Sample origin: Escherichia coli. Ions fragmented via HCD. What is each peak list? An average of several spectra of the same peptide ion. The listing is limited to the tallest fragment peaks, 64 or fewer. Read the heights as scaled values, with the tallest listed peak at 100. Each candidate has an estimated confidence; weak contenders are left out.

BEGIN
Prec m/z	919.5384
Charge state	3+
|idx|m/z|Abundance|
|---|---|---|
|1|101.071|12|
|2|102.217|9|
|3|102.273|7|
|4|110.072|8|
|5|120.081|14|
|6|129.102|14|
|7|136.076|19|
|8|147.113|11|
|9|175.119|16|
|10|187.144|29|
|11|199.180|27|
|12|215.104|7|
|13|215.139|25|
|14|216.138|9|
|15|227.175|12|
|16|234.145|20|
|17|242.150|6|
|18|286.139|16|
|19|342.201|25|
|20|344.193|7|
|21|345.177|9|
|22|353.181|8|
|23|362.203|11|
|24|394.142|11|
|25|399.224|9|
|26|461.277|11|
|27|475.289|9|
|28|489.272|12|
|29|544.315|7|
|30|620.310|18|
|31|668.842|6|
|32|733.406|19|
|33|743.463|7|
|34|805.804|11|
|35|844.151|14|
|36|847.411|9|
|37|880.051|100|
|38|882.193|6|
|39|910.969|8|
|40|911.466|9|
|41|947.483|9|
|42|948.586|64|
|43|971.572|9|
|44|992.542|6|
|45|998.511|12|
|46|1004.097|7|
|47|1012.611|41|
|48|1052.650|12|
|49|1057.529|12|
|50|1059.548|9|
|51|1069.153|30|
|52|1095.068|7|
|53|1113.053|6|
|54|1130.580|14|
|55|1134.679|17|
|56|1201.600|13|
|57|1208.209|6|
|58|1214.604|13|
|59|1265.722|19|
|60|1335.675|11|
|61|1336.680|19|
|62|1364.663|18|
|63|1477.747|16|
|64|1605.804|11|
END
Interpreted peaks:
175.12,y1 +R
1052.65,y10
880.05,y16(2+)
948.59,y17(2+) +H
1012.61,y18(2+) +Q
1069.15,y19(2+) +L
1134.68,y20(2+) +M
1208.21,y21(2+) +F
805.80,y21(3+)
1265.72,y22(2+) +D
844.15,y22(3+)
227.18,b2 +LI
342.20,b3 +D
489.27,b4 +F
620.31,b5 +M
733.41,b6 +L
998.51,b8 +QH
1004.10,y18-NH3(2+)
199.18,a2
461.28,a4
242.15,int(LQ)
394.14,int(DFM)
101.07,immonium Q
110.07,immonium H
120.08,immonium F
Proposed sequence: LIDFMLQHPILINRPIVVTPLGTR
Estimated confidence: 0.90
Monoisotopic mass: 2755.5935 Da
Explained intensity: 54%
From protein: Arsenate reductase (arsC, P0AB96)
Protein positions: 81-104
Residues whose order the peaks leave open: P9-R14, P15-T23